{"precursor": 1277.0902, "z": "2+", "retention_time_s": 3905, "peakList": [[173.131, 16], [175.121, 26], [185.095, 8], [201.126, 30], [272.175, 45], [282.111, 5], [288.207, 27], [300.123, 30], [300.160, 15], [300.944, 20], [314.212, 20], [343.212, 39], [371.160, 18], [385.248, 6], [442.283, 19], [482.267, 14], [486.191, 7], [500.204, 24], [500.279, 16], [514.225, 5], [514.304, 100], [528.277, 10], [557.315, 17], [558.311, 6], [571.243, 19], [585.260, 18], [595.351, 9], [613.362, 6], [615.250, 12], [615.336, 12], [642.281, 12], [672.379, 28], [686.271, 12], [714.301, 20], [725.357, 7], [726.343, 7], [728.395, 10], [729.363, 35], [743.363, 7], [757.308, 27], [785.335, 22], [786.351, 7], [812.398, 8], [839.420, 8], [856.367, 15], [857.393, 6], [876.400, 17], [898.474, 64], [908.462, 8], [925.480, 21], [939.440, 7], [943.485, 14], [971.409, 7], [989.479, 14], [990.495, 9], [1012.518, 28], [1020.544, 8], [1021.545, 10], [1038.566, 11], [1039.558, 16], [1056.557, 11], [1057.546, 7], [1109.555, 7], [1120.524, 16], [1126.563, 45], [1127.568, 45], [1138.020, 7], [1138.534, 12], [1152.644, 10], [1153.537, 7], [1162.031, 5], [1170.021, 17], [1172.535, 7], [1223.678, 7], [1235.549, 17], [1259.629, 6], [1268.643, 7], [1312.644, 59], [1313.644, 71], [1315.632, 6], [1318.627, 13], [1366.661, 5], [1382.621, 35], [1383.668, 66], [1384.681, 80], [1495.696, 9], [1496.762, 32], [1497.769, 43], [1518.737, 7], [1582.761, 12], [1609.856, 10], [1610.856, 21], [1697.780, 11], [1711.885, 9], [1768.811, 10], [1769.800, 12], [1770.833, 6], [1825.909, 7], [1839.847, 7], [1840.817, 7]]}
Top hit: VDPSDAEAADSIFDMLM(ox)GDDVAPR, probability 0.90
Theoretical neutral mass: 2552.1047 Da; Precursor error: +23.9 ppm; Bond coverage: 19 of 23; Observed mass: 2552.166 Da
Identified fragments:
mz,ion
175.121,y1
272.175,y2
282.111,int DPS-H2O
300.123,int DPS
343.212,y3
371.160,int PSDA
442.283,y4
500.204,int PSDAE
514.225,b5
557.315,y5
571.243,int PSDAEA
585.260,b6
714.301,b7
729.363,y7
785.335,b8
812.398,y8-CH4SO
856.367,b9
876.400,y8
925.480,y9-CH4SO
971.409,b10
989.479,y9
1120.524,y10
1138.020,y22-CH4SO 2+
1170.021,y22 2+
1235.549,y11
1318.627,y12-CH4SO
1382.621,y12
1495.696,y13
1518.737,y14-CH4SO
1582.761,y14
1697.780,y15
1768.811,y16
1769.800,y16 isotope
1839.847,y17

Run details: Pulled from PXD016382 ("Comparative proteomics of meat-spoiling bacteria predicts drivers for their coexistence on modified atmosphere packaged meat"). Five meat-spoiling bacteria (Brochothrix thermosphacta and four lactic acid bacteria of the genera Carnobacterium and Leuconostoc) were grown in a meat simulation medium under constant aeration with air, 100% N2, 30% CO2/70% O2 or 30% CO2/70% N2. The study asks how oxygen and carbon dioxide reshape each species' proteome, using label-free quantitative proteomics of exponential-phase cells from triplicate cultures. Sample details: material: bacterial cells; medium: meat simulation medium; time: exponential growth phase. The protease here was trypsin. The fragmentation method was HCD, and the measurements were made on Q Exactive HF-X.